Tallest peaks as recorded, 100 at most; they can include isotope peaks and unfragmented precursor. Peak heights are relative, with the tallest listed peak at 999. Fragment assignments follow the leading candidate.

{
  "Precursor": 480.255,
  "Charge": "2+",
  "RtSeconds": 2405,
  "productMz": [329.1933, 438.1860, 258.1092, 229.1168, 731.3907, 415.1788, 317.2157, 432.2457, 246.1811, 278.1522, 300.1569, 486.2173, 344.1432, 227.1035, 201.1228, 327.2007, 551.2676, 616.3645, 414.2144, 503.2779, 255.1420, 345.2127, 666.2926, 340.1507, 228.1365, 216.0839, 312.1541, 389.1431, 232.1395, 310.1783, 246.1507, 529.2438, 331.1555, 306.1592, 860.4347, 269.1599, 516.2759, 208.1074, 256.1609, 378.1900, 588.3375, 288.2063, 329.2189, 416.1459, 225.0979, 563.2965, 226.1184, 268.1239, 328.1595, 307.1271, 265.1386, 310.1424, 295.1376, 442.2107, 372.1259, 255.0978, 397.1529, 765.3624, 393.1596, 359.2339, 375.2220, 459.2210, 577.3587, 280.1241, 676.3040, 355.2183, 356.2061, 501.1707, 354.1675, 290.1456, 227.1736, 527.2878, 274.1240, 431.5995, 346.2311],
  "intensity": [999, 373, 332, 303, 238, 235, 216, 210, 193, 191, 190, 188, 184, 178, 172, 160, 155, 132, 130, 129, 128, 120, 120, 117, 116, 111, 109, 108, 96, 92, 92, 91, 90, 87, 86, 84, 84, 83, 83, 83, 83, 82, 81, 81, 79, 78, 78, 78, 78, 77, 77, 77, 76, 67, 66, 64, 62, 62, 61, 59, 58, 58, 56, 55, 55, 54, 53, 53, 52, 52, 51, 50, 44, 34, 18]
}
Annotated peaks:
- 246.1811: y2
- 317.2157: y3
- 432.2457: y4
- 503.2779: y5
- 616.3645: y6
- 731.3907: y7
- 860.4347: y8
- 229.1168: b2
- 344.1432: b3
- 201.1228: a2
- 258.1092: int. ADA
- 300.1569: int. DLA
- 415.1788: int. DLAD
Peptide call: VEDLADAVK
ID confidence: confident
Mods: none
Molecular formula: C41H70N10O16
Backbone bonds with an ion: 7 of 8
Measured neutral mass: 958.495 Da
Termini: one end was not made by the enzyme
Residues the ladder does not order: V8-K9

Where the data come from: Taxon: Arabidopsis thaliana. Experimental condition: extract: IgG bead affinity purification, in-gel tryptic digest. The proteins had been digested by trypsin. Mass spectrometer used: maXis.